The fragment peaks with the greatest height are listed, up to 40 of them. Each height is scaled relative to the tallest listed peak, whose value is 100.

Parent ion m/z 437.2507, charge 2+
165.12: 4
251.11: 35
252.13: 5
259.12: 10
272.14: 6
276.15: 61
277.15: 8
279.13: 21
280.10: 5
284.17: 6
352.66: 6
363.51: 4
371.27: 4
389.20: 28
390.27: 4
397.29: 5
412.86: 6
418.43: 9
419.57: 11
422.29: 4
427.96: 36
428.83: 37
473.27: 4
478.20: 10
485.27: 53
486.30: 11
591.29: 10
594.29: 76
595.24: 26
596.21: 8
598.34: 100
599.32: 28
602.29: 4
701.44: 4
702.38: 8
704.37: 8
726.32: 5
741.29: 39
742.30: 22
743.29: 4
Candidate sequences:
1. FQIGGVPR, 0.99
Modified residues: none; Formula: C40H64N12O10; Calculated mass: 872.4868 Da; Precursor mass error: +0.0 ppm; Matched intensity: 47%; Backbone bonds with an ion: 4 of 7; From protein: Cyanobacterial aminoacyl-tRNA synthetase CAAD domain-containing protein (KP509_05G101400, A0A8T2UPC5); Organism: Ceratopteris richardii; Order taken from the database: G4-V6, P7-R8
Ion assignments:
m/z 272.14: y2
m/z 485.27: y5
m/z 598.34: y6
m/z 726.32: y7
m/z 276.15: b2
m/z 389.20: b3
m/z 602.29: b6
m/z 259.12: b2-NH3
m/z 427.96: prec-H2O²⁺
m/z 390.27: b3 M+1
m/z 486.30: y5 M+1
m/z 599.32: y6 M+1

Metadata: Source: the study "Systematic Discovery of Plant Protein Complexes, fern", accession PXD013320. The biological source of the sample is Ceratopteris richardii. Sample conditions: run type: fraction series; material: frond extract; extract: native extract, size exclusion chromatography. Digestion was done with trypsin. The mass spectrometer was Orbitrap Fusion. MS2 resolution: low (0.5 m/z tolerance).